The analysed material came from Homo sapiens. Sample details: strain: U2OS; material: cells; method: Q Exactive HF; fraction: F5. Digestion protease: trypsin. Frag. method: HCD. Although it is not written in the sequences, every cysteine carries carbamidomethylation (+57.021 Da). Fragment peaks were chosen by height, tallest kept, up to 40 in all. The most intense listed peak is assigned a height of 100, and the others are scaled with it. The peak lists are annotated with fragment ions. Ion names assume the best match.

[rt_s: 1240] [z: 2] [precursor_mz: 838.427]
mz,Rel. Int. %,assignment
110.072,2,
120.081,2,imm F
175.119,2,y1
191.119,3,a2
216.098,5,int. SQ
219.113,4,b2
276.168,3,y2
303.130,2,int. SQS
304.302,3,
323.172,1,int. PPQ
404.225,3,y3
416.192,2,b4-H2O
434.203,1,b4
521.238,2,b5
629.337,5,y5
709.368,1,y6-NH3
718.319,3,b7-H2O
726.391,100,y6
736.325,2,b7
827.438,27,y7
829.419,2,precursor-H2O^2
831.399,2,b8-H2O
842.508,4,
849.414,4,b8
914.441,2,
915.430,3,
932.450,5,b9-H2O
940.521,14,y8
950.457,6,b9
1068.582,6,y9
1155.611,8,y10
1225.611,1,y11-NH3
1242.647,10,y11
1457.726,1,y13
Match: AFSQSSQLTPPQQTR (prob. 0.99)
PTMs: none
Calculated monoisotopic mass: 1674.8325 Da
Cleavages seen: 11 of 14
Precursor neutral mass: 1674.839 Da